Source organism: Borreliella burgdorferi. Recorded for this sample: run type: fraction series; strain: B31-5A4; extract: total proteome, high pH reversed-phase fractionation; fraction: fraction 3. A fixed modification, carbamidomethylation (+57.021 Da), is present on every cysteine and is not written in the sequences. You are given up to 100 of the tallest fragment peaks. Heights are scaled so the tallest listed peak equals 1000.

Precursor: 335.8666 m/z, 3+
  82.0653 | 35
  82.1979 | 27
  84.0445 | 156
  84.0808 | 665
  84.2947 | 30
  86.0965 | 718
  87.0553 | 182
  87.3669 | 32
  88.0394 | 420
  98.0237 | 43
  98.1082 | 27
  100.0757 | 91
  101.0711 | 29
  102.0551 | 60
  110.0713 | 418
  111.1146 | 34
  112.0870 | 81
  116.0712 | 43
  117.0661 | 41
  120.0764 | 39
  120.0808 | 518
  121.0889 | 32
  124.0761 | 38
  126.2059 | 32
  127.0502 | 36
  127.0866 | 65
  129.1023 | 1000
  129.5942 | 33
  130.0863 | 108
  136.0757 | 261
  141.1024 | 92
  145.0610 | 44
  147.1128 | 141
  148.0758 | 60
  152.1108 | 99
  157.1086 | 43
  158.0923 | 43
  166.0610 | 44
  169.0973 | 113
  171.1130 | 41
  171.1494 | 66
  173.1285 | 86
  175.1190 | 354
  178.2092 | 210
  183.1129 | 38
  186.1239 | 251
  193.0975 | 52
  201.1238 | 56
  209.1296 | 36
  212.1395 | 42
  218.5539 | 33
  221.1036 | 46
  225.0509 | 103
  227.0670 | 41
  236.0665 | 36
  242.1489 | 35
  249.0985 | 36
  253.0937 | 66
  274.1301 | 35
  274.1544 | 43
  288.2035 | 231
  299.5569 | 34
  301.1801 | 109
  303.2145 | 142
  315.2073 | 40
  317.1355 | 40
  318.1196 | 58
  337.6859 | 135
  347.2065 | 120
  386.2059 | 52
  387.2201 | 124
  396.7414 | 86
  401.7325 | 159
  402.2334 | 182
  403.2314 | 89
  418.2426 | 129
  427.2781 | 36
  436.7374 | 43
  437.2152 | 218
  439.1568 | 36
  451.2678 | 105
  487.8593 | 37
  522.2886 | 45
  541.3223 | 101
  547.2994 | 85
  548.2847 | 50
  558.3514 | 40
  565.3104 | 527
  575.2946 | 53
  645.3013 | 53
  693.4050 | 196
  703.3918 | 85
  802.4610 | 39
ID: [Acetyl]-KAAKNYLR
P(correct): 0.50
Other contenders: [Acetyl]-KAANKYLR 0.20
The order of two neighbouring residues is in doubt.
Peak assignments (best match): y1 (175.1190); y2 (288.2035); y3 (451.2678); y4 (565.3104); y5 (693.4050); y5(2+) (347.2065); y7(2+) (418.2426); b1 (171.1130); b2 (242.1489); y1-H2O (157.1086); y1-NH3 (158.0923); y4-H2O (547.2994); y4-NH3 (548.2847); b4-H2O(2+) (212.1395); imm K-NH3 (84.0808); imm L/I (86.0965); imm N (87.0553); imm R-NH3 (112.0870); imm Y (136.0757)